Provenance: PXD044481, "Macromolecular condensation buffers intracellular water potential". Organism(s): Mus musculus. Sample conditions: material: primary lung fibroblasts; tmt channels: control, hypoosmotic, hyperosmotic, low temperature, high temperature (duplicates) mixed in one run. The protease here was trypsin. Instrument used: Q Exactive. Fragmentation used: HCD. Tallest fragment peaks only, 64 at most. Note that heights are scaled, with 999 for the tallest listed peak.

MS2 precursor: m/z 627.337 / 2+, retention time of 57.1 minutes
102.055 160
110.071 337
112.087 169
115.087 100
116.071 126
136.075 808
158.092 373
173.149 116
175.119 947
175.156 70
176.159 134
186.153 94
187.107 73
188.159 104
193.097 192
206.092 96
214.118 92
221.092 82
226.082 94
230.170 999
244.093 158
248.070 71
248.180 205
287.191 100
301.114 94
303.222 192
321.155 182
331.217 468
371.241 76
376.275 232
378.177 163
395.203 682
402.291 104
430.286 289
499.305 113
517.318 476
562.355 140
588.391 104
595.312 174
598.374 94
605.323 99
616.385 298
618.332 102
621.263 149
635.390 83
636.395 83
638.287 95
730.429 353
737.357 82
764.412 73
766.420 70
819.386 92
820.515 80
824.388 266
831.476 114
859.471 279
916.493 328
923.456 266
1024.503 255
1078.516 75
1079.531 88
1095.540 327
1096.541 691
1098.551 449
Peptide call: [+229.1629]-TVSVNEGYR
Conf.: 99%
Close rivals: none in contention
Modified residues: a TMT 6/10/11-plex tag on the N-terminus; Calculated mass: 1252.6615 Da; Share of listed intensity explained: 67%; Species: Mus musculus; Neutral mass: 1252.659 Da
Marked peaks:
175.119: y1
395.203: y3
638.287: y5
737.357: y6
824.388: y7
923.456: y8
331.217: b1
430.286: b2
517.318: b3
616.385: b4
730.429: b5
859.471: b6
916.493: b7
158.092: y1-NH3
321.155: y2-NH3
378.177: y3-NH3
621.263: y5-NH3
499.305: b3-H2O
598.374: b4-H2O
303.222: a1
402.291: a2
588.391: a4
831.476: a6
618.332: prec-H2O++
187.107: internal VS
193.097: internal GY-CO
214.118: internal VN
221.092: internal GY
226.082: internal NE-H2O
244.093: internal NE
301.114: internal NEG
102.055: imm(E)
112.087: imm(R-NH3)
136.075: imm(Y)
230.170: whole tag